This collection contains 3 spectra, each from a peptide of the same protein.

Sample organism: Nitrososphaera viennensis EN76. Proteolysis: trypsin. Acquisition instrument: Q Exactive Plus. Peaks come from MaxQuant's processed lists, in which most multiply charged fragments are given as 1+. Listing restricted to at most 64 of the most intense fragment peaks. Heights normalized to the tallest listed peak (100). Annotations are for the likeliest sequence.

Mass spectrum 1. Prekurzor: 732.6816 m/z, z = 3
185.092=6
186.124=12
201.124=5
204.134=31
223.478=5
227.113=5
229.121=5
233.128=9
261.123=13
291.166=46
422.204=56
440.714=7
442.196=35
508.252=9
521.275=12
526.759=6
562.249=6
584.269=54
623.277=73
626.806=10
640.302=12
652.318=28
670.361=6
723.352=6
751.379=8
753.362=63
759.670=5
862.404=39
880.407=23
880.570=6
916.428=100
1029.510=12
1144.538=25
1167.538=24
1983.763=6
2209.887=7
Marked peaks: y2-H2O at 186.12; DI-CO internal at 201.12; y2 at 204.13; b2-NH3 at 227.11; DI internal at 229.12; y3 at 291.17; y4 at 422.20; b7 2+ at 440.71; b4 at 508.25; y5 at 521.28; b9 2+ at 526.76; b10 2+ at 584.27; b5 at 623.28; y6 at 652.32; b6 at 751.38; y7 at 753.36; b7-H2O at 862.40; b7 at 880.41; y8 at 916.43; y9 at 1029.51; y10 at 1144.54; b10 at 1167.54
Proposed peptides:
- SRYTDKETADIYTMVMSGK, 99%

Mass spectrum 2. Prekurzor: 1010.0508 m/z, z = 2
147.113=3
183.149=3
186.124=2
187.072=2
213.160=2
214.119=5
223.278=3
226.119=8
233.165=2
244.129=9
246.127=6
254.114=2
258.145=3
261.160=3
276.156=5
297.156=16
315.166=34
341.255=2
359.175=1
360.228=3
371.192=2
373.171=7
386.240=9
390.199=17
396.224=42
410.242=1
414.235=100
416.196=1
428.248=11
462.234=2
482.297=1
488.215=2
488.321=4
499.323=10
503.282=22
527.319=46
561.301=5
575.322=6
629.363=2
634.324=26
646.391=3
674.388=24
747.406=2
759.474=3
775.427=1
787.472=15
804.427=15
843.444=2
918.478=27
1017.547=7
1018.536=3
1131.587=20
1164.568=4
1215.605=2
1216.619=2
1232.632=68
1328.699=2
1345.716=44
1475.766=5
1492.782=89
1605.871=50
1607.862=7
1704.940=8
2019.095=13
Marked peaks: y1 at 147.11; NV-CO internal at 186.12; b2 at 187.07; VI internal at 213.16; NV internal at 214.12; IF-CO internal at 233.17; DK internal at 244.13; y2-H2O at 258.15; IF internal at 261.16; y2 at 276.16; b3-H2O at 297.16; b3 at 315.17; KVI internal at 341.26; MLN internal at 359.18; VIF internal at 360.23; y3-NH3 at 373.17; a4 at 386.24; y3 at 390.20; b4-H2O at 396.22; b4 at 414.24; NGLM internal at 416.20; ITNV internal at 428.25; MLNE internal at 488.22; KVIF internal at 488.32; a5 at 499.32; y4 at 503.28; b5 at 527.32; y5 at 634.32; a6 at 646.39; b6 at 674.39; y6 at 747.41; a7 at 759.47; b7 at 787.47; y7 at 804.43; y8 at 918.48; y9 at 1017.55; y10 at 1131.59; y11-NH3 at 1215.61; y11-NH3 isotope at 1216.62; y11 at 1232.63; y12-NH3 at 1328.70; y12 at 1345.72; y13-NH3 at 1475.77; y13 at 1492.78; y14 at 1605.87; y15 at 1704.94; parent at 2019.10
Proposed peptides:
- ADKVIFITNVNGLMLNEK, 99%

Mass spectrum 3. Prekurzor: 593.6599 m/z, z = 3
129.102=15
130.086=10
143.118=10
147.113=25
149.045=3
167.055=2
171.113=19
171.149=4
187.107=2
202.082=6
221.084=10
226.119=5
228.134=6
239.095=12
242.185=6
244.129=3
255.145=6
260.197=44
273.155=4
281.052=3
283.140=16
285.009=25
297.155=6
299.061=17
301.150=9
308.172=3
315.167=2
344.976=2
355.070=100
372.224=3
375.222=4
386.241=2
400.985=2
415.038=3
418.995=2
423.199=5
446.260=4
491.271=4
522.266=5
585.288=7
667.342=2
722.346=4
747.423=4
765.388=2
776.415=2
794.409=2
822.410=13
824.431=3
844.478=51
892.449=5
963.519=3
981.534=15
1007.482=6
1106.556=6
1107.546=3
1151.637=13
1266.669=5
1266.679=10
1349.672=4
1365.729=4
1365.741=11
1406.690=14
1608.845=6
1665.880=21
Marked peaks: y1-H2O at 129.10; y1-NH3 at 130.09; a2 at 143.12; y1 at 147.11; b2 at 171.11; SV internal at 187.11; GGS internal at 202.08; GSV-H2O internal at 226.12; b3 at 228.13; y2-H2O at 242.19; GSV internal at 244.13; y2 at 260.20; b4-H2O at 297.16; GGSV internal at 301.15; GLH internal at 308.17; b4 at 315.17; y3 at 375.22; DGLH internal at 423.20; y4 at 446.26; y9 2+ at 491.27; PSTLAD internal at 585.29; b8-H2O at 667.34; y7 at 747.42; y15 2+ at 776.42; y17-H2O 2+ at 824.43; y8 at 844.48; y9-H2O at 963.52; y9 at 981.53; y11 at 1151.64; y12 at 1266.67; y13 at 1365.74; y16 at 1608.85; y17 at 1665.88
Proposed peptides:
- IGGSVVDGLHPSTLADIK, 99%

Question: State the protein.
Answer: Putative [LysW]-aminoadipate/[LysW]-glutamate kinase (argB, A0A060HQX8).

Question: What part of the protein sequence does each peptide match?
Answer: IGGSVVDGLHPSTLADIK (6-23), SRYTDKETADIYTMVMSGK (63-81), ADKVIFITNVNGLMLNEK (185-202).

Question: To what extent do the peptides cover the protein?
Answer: Coverage: 55 of 267 residues, 21%.